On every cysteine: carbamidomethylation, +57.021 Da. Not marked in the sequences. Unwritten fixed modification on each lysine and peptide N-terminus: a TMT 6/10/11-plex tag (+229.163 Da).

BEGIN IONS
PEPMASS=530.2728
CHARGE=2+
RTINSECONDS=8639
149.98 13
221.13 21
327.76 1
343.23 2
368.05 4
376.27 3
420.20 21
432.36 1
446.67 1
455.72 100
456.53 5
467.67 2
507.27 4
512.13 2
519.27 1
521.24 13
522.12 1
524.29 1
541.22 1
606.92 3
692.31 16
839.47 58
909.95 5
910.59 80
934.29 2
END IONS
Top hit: LADYFAM
Probability: 98%
Could also be: none found
Modified residues: only the fixed ones | Elemental formula: C47[13C]4H75N8[15N]O13S | Precursor mass error: +0.1 ppm | Intensity explained: 57% | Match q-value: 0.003 | Protein: 26S proteasome non-ATPase regulatory subunit 2 (PAPYR_8540, A0ABQ8UAF9) | Position in protein: 116-122 | Organism: Paratrimastix pyriformis | Observed mass: 1058.531 Da | Residues the ladder does not order: A2-Y4
Matched peaks: 149.98 is y1, 221.13 is y2, 368.05 is y3, 343.23 is b1, 692.31 is b4, 839.47 is b5, 910.59 is b6, 521.24 is prec-H2O++

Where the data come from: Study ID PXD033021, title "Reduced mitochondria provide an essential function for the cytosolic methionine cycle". The specimen is from Paratrimastix pyriformis. The sample: material: cells; tmt channels: differential centrifugation subcellular fractions (LOPIT). Cleaved with trypsin. Mass spectrometer: Orbitrap Fusion. Fragmentation method: CID. Fragments were measured at unit resolution, so match them within 0.5 m/z.